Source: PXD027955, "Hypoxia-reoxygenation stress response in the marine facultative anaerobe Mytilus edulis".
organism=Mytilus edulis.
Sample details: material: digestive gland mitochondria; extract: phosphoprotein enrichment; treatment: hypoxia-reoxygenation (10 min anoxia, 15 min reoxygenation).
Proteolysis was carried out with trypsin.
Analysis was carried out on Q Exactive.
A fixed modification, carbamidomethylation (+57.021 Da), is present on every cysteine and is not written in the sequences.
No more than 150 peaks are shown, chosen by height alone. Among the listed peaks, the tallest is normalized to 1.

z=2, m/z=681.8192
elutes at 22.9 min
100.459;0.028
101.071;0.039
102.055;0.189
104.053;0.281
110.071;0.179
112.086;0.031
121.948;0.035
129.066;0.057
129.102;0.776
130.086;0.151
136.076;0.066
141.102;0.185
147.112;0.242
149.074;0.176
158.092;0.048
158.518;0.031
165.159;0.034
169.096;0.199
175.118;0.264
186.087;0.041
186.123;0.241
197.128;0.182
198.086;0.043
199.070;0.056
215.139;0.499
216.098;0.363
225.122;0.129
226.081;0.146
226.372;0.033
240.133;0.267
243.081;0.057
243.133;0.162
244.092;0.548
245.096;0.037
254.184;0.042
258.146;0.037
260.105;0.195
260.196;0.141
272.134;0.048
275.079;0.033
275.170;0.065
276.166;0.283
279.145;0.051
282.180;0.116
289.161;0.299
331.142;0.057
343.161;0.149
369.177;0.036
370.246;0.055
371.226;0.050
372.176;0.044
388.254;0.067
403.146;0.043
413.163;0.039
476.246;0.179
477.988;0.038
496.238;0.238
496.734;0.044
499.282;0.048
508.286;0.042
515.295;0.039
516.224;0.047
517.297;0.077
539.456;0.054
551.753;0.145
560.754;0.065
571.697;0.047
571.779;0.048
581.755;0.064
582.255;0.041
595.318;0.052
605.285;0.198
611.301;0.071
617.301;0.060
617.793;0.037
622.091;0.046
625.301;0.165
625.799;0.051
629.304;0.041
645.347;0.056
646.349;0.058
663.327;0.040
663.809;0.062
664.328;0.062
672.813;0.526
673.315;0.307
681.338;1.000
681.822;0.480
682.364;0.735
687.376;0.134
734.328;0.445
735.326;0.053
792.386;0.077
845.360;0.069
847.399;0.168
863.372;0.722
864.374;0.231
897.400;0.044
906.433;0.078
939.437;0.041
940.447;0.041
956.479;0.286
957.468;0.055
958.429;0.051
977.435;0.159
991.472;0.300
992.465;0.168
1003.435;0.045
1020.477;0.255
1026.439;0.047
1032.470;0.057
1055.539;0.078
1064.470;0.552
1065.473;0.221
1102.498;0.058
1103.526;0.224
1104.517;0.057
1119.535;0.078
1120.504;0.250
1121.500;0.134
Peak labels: y1 147.112, y2 260.196, y3 388.254, y4 517.297, y5 645.347, y6 792.386, y7 906.433, y8 1020.477, y9 1119.535, b2 244.092, b3 343.161, y1-H2O 129.102, y1-NH3 130.086, y3-H2O 370.246, y3-NH3 371.226, y4-H2O 499.282, y8-CH4SO 956.479, y8-NH3 1003.435, y9-CH4SO 1055.539, b2-H2O 226.081, a2 216.098, p-H2O 2+ 672.813, p 2+ 681.822, imm. Q 101.071, imm. E 102.055, imm. M 104.053, b2 isotope 245.096, p-H2O 2+ isotope 673.315
Shortlist: {"NEVNNM(ox)QEQLK": "firm, 99%"}
PTMs: oxidation on M6
Chemical formula: C54H91N17O22S
Theoretical neutral mass: 1361.6245 Da
Explained intensity: 31%
Backbone bonds with an ion: 9 of 10
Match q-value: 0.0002
Source protein: RRBP1 (MEDL_53555, A0A8S3U668)
Protein positions: 664-674
Species: Mytilus edulis
Neutral mass: 1361.624 Da
Order not shown by the fragments: N1-E2